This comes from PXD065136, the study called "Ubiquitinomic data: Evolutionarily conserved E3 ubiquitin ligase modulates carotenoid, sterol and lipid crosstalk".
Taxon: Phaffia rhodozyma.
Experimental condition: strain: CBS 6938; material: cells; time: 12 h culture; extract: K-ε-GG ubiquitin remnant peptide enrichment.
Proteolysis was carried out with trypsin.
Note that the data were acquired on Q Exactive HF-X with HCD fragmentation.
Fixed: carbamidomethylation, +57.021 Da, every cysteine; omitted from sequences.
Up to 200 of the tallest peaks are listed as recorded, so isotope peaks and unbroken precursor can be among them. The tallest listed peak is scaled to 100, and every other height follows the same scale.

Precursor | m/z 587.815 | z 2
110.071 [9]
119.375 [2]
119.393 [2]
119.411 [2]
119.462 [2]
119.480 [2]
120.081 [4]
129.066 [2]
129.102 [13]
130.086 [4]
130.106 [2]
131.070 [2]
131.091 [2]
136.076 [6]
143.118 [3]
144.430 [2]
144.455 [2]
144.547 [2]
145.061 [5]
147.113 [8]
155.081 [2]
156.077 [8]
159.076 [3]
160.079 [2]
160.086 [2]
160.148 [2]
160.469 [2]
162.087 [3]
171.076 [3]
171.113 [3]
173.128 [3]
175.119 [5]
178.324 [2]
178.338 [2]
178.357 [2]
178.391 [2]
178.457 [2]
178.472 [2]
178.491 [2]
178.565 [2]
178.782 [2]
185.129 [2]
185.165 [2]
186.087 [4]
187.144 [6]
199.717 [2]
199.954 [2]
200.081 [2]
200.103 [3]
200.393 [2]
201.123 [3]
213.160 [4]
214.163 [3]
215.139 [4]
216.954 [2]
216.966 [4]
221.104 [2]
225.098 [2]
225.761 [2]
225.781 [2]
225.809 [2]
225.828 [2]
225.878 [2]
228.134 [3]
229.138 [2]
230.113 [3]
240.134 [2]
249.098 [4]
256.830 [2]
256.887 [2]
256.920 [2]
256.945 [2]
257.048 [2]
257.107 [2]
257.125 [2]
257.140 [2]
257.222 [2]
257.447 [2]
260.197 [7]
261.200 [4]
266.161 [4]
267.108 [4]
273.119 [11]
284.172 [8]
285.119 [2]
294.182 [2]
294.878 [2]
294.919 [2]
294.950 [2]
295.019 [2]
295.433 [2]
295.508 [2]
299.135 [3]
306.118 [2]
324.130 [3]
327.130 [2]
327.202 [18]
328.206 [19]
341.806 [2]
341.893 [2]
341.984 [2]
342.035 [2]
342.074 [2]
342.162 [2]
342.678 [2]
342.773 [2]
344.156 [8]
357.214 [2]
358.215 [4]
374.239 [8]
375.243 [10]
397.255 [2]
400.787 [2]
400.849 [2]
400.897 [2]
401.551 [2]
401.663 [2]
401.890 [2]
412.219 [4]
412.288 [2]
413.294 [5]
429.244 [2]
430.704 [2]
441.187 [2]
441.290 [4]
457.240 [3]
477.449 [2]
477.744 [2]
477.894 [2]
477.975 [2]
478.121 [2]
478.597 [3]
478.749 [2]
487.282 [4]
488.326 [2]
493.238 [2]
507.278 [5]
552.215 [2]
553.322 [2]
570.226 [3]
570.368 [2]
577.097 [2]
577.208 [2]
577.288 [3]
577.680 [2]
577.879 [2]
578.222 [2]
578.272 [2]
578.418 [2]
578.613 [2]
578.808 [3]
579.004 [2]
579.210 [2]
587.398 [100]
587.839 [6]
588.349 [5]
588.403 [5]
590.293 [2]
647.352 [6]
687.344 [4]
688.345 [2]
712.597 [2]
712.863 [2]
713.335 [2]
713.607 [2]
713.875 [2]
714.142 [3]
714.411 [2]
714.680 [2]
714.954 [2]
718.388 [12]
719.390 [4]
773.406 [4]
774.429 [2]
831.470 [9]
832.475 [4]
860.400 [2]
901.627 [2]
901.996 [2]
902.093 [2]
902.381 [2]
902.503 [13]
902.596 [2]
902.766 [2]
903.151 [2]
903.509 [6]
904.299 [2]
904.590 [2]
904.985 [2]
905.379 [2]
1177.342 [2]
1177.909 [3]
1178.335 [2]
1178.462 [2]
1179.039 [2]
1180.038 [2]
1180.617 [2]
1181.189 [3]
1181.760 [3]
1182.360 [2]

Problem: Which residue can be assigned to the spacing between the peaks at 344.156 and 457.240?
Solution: The gap is 113.084, which matches leucine or isoleucine (L/I), residue mass 113.084.

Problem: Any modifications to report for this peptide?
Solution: None.

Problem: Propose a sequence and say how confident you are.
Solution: SGQALASYLHK
Posterior probability: 99%

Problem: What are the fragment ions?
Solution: y8 = 902.503 | y1-H2O = 129.102 | y6 = 718.388 | b3 = 273.119 | y7 = 831.470 | imm(H) = 110.071 | b4 = 344.156 | y1 = 147.113 | y2 = 284.172 | y5 = 647.352 | imm(Y) = 136.076 | y9-NH3(2+) = 507.278 | b2 = 145.061 | y1-NH3 = 130.086 | y2-H2O = 266.161 | y7+i = 832.475 | y6+i = 719.390 | b5 = 457.240 | prec-H2O(2+) = 578.808 | a5 = 429.244 | b4-NH3 = 327.130 | int. GQA = 257.125 | y1-H2O+i = 130.106 | y3 = 397.255

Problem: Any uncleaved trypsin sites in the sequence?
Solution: No, none.

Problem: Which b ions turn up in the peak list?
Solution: b2, b3, b4 and b5.